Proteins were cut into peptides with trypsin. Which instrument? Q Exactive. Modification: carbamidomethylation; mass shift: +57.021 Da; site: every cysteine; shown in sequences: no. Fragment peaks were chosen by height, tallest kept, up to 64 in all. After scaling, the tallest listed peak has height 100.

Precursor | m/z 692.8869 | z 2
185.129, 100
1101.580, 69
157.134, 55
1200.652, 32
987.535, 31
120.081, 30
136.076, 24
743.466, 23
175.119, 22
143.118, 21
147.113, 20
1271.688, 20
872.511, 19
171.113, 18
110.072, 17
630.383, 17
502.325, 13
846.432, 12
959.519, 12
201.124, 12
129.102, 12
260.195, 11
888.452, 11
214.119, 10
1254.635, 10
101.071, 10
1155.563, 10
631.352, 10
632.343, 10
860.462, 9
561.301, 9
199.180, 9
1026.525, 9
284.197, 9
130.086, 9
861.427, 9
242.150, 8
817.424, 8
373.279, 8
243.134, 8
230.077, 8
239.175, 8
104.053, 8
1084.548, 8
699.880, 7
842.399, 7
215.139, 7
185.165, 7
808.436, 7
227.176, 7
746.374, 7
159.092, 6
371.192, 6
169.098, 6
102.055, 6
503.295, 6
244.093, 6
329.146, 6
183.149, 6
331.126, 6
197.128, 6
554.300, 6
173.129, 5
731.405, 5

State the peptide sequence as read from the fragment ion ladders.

The precursor has m/z 692.8869 and charge 2+, which gives a neutral mass of 1383.759 Da.

y series, read from the C-terminus, starting from water plus a proton (19.018):
y1 147.113: +128.095 = K
y2 260.195: +113.082 = L/I
y3 373.279: +113.084 = L/I
y4 502.325: +129.046 = E
y5 630.383: +128.058 = Q
y6 743.466: +113.083 = L/I
y7 872.511: +129.045 = E
y8 987.535: +115.024 = D
y9 1101.580: +114.045 = N
y10 1200.652: +99.072 = V
y11 1271.688: +71.036 = A
Mass difference, last y ion to MH+: 113.08 = L/I

The b ladder begins at 1.007 (a proton) and is read from the N-terminus:
b2 185.129: +184.122 = possibly A + L/I
b3 284.197: +99.068 = V

The spectrum matches IAVNDELQELLK, whose calculated mass is 1383.761 Da. Telling L from I takes more than these masses.

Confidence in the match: secure
Labelled peaks: 101.071 immonium Q, 102.055 immonium E, 129.102 y1-18, 130.086 y1-17, 143.118 AV-28 internal, 147.113 y1, 157.134 a2, 171.113 AV internal, 185.129 b2, 199.180 LL-28 internal, 214.119 VN internal, 215.139 EL-28 internal, 227.176 LL internal, 230.077 ND internal, 242.150 LQ internal, 243.134 EL internal, 260.195 y2, 284.197 b3, 329.146 VND internal, 371.192 ELQ internal, 373.279 y3, 502.325 y4, 630.383 y5, 743.466 y6, 872.511 y7, 987.535 y8, 1084.548 y9-17, 1101.580 y9, 1200.652 y10, 1271.688 y11